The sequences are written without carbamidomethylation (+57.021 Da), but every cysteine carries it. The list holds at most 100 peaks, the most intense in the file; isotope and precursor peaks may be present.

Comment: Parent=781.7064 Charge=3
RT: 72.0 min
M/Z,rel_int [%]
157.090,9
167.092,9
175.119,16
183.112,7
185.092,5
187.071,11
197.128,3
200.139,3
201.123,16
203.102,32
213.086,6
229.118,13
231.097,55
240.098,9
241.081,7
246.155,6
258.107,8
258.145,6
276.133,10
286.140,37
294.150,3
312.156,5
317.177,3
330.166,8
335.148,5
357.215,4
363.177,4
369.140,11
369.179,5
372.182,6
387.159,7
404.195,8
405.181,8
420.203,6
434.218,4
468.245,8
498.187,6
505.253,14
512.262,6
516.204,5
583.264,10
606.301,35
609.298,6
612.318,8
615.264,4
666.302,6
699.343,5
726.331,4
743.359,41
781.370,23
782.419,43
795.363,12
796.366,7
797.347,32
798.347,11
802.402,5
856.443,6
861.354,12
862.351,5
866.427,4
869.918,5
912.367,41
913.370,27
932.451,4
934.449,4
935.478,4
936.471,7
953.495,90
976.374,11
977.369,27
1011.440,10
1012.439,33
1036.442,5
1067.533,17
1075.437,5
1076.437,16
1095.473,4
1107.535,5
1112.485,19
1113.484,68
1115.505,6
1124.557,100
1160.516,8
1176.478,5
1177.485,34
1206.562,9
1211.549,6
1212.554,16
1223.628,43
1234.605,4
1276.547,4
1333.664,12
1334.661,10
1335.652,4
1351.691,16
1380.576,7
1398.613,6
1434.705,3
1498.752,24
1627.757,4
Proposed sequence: TEVEEQEFQVGNPLHTAVCR
Estimated confidence: 99%
Modified residues: only the fixed ones | Molecular formula: C99H155N29O35S | Theoretical neutral mass: 2342.0961 Da | Precursor mass error: +0.5 ppm | Cleavages seen: 15 of 19 | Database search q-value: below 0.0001 | Source protein: Glycogen [starch] synthase (g.42441, A0A1B6GZ27) | Observed mass: 2342.097 Da | Residues whose order the peaks leave open: T1-E2, E4-E7
Peaks accounted for: 175.119 = y1, 335.148 = y2, 434.218 = y3, 505.253 = y4, 606.301 = y5, 743.359 = y6, 372.182 = y6++, 856.443 = y7, 953.495 = y8, 1067.533 = y9, 1124.557 = y10, 1223.628 = y11, 612.318 = y11++, 1351.691 = y12, 1498.752 = y13, 231.097 = b2, 330.166 = b3, 726.331 = y6-NH3, 363.177 = y6-H2O++, 935.478 = y8-H2O, 936.471 = y8-NH3, 468.245 = y8-H2O++, 1107.535 = y10-NH3, 1333.664 = y12-H2O, 869.918 = y15-NH3++, 213.086 = b2-H2O, 312.156 = b3-H2O, 203.102 = a2, 201.123 = internal EV-CO, 229.118 = internal EV, 240.098 = internal EQ-H2O, 258.107 = internal EQ, 276.133 = internal FQ, 1334.661 = y12-H2O M+1
Probable co-eluting peptide: VGEVTVDM(ox)MYGGMR, charge 2, m/z 780.85; its peaks: 286.140 = b3, 420.203 = y4, 583.264 = y5, 1075.437 = y9, 1176.478 = y10

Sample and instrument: Spermatostyles microdissected from seminal vesicles, sperm removed, solubilised in Laemmli buffer, separated by SDS-PAGE into 4 slices, in-gel trypsin digestion; nanoLC C18 90 min gradient on Orbitrap Fusion Lumos, data-dependent top-20 CID MS/MS. The sample: organism: Cuerna striata; material: spermatostyles (pooled from several males); extract: SDS-PAGE gel slice, in-gel tryptic digest; fraction: gel slice 3. Cleaved with trypsin. Recorded on Orbitrap Fusion Lumos.